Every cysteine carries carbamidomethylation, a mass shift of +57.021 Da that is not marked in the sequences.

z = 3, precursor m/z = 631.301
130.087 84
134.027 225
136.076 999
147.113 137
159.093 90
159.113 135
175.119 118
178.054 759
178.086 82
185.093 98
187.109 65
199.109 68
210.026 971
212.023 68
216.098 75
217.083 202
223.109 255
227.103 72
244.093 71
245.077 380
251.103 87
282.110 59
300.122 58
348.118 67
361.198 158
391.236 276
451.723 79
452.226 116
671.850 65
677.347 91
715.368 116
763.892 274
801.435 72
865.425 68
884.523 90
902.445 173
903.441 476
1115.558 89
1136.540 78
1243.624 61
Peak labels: 130.087 (y1-NH3) | 136.076 (imm Y) | 147.113 (y1) | 159.093 (imm W) | 223.109 (a2) | 251.103 (b2) | 282.110 (int(SDP-H2O)) | 300.122 (int(SDP)) | 348.118 (b3-H2O) | 391.236 (y3) | 671.850 (y11++) | 715.368 (y12++) | 763.892 (y13++) | 1115.558 (y9) | 1243.624 (y10)
Putative peptide: YSDPSVQADKSHWPFK
Estimated probability: 90%
Alternatives: nothing close
Chemical formula: C87H122N22O26
Theoretical neutral mass: 1890.8901 Da
Backbone bonds with an ion: 8 of 15
Precursor neutral mass: 1890.881 Da
Order not fixed by the main ion series: Y1-S2, A8-W13, P14-F15

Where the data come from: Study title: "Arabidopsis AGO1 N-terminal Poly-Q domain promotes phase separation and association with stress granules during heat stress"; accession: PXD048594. organism=Arabidopsis thaliana. Conditions of this sample: material: seedlings, GFP immunoprecipitate. The enzyme used for digestion was trypsin. MS/MS acquired on Q Exactive Plus.